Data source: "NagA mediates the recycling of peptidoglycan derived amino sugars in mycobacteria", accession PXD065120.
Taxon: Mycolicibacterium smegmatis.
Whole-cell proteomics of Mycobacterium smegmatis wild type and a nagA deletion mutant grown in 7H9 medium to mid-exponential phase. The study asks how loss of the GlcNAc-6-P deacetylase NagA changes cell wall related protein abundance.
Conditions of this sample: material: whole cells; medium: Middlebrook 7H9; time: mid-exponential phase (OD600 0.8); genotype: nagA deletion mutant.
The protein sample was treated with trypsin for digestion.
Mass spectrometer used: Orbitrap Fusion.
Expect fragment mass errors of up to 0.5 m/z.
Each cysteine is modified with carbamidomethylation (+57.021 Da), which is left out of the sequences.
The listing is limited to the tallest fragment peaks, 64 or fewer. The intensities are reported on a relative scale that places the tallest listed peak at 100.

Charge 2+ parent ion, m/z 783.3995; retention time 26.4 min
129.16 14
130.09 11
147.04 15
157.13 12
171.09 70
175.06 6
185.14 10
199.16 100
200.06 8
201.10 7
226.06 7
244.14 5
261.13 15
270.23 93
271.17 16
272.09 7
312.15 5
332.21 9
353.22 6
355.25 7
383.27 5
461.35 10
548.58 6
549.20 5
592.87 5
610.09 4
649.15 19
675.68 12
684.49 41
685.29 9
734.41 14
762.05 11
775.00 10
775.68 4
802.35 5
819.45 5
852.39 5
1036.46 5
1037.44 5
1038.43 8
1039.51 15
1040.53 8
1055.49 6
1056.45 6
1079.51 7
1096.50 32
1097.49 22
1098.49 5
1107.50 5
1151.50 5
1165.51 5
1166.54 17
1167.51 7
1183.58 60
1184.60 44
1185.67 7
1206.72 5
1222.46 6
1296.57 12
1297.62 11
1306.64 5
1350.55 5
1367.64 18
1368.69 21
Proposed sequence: VVALSGGYSRDEANK
How sure: firm
PTMs: none
Chemical formula: C66H108N20O24
Error: -0.1 ppm
Matched intensity: 72%
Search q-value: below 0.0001
Source protein: Fructose-bisphosphate aldolase class 1 (MSMEG_3507, A0QY23)
Residues: 236-250
Species: Mycolicibacterium smegmatis
Residues the ladder does not order: G7-Y8, S9-D11
Peaks accounted for:
- 129.16: y(1)-H2O
- 147.04: y(1)
- 171.09: a(2)
- 199.16: b(2)
- 244.14: y(2)-NH3
- 261.13: y(2)
- 270.23: b(3)
- 332.21: y(3)
- 355.25: a(4)
- 383.27: b(4)
- 461.35: y(4)
- 649.15: y(12)++
- 684.49: y(13)++
- 802.35: y(7)-NH3
- 819.45: y(7)
- 1039.51: y(9)
- 1040.53: y(9) iso1
- 1079.51: y(10)-NH3
- 1096.50: y(10)
- 1097.49: y(10) iso1
- 1165.51: y(11)-H2O
- 1166.54: y(11)-NH3
- 1167.51: y(11)-NH3 iso1
- 1183.58: y(11)
- 1184.60: y(11) iso1
- 1296.57: y(12)
- 1297.62: y(12) iso1
- 1350.55: y(13)-NH3
- 1367.64: y(13)